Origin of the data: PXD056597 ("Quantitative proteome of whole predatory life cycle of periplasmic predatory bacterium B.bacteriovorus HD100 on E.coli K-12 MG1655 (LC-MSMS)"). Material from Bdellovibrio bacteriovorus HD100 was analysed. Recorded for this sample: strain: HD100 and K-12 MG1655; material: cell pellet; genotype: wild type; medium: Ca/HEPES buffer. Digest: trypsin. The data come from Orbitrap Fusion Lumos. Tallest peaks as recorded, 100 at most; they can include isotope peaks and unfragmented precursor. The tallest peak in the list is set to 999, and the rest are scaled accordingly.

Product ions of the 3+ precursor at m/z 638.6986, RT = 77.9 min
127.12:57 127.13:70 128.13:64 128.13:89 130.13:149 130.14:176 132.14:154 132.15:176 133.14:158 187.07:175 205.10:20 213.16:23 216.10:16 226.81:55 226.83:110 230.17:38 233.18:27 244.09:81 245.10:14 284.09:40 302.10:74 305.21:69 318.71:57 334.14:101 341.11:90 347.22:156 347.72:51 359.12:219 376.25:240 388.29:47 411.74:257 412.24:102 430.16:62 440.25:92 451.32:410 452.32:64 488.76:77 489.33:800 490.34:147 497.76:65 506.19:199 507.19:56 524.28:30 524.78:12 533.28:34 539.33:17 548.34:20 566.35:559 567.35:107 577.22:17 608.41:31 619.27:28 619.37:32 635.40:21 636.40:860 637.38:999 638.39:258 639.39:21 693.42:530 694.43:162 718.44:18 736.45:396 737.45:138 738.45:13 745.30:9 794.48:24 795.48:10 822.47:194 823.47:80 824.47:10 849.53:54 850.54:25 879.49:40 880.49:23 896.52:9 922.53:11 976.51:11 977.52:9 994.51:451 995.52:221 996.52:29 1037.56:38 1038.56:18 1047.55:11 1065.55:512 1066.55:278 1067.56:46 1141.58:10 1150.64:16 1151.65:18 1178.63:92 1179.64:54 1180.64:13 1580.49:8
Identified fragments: 127.12 -> tag reporter | 127.13 -> tag reporter | 128.13 -> tag reporter | 128.13 -> tag reporter | 130.13 -> tag reporter | 130.14 -> tag reporter | 132.14 -> tag reporter | 132.15 -> tag reporter | 133.14 -> tag reporter | 187.07 -> int(GE) | 205.10 -> int(FG) | 213.16 -> int(LV) | 244.09 -> int(GEG) | 245.10 -> int(GEG) M+1 | 284.09 -> int(EGD-H2O) | 302.10 -> int(EGD) | 305.21 -> intact tag | 334.14 -> int(FGE) | 359.12 -> int(GEGD) | 376.25 -> b1 | 451.32 -> y1 | 452.32 -> y1 M+1 | 489.33 -> b2 | 490.34 -> b2 M+1 | 548.34 -> y2-H2O | 566.35 -> y2 | 567.35 -> y2 M+1 | 608.41 -> a3 | 619.37 -> y3-H2O | 636.40 -> b3 | 693.42 -> b4 | 694.43 -> b4 M+1 | 718.44 -> y4-H2O | 736.45 -> y4 | 737.45 -> y4 M+1 | 738.45 -> y4 M+2 | 794.48 -> a5 | 795.48 -> a5 M+1 | 822.47 -> b5 | 823.47 -> b5 M+1 | 824.47 -> b5 M+2 | 849.53 -> y5 | 850.54 -> y5 M+1 | 879.49 -> b6 | 880.49 -> b6 M+1 | 976.51 -> b7-H2O | 977.52 -> b7-H2O M+1 | 994.51 -> b7 | 995.52 -> b7 M+1 | 996.52 -> b7 M+2 | 1037.56 -> a8 | 1038.56 -> a8 M+1 | 1047.55 -> b8-H2O | 1065.55 -> b8 | 1066.55 -> b8 M+1 | 1067.56 -> b8 M+2 | 1150.64 -> a9 | 1151.65 -> a9 M+1 | 1178.63 -> b9 | 1179.64 -> b9 M+1 | 1180.64 -> b9 M+2
Top hit: (tmtpro)-AIFGEGDALVADK(tmtpro) 99%
PTMs: a TMTpro tag on the N-terminus and a TMTpro tag on K13
Molecular formula: C74[13C]14H142N16[15N]4O26
Theoretical neutral mass: 1913.0755 Da
Precursor mass error: -0.8 ppm
Share of listed intensity explained: 74%
Cleavages seen: 11 of 12
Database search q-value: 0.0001
Protein's organism: Bdellovibrio bacteriovorus
Order taken from the database: V10-A11